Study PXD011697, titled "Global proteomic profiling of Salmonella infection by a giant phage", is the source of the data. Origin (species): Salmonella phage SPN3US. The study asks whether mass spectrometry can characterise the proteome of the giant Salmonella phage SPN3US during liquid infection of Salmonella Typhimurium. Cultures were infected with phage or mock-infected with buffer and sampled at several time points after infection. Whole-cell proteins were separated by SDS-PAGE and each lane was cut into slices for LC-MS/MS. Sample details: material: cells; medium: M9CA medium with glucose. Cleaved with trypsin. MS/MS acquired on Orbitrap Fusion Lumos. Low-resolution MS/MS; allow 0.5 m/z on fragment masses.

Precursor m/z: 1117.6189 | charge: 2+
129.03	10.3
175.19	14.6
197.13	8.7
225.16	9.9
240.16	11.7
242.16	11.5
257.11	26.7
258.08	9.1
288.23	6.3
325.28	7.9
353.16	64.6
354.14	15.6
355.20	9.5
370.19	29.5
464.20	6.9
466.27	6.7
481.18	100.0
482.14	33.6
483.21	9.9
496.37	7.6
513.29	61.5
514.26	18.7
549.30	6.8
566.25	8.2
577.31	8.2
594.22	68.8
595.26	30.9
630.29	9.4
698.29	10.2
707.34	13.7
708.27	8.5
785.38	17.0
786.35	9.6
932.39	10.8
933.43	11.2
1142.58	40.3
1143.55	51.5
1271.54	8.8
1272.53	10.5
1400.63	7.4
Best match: [Gln->pyro-Glu]-QIQQLLQQEPLFSGKPQLR (confident)
Formula: C101H164N28O29
Monoisotopic mass: 2233.2219 Da
Precursor error: +0.6 ppm
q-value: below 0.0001
Peaks accounted for: 175.19 y1; 288.23 y2; 513.29 y4; 698.29 y6; 785.38 y7; 932.39 y8; 1142.58 y10; 1271.54 y11; 225.16 b2; 353.16 b3; 481.18 b4; 594.22 b5; 707.34 b6; 496.37 y4-NH3; 464.20 b4-NH3; 577.31 b5-NH3; 197.13 a2; 325.28 a3; 566.25 a5; 354.14 b3 M+1; 482.14 b4 M+1; 514.26 y4 M+1; 595.26 b5 M+1; 786.35 y7 M+1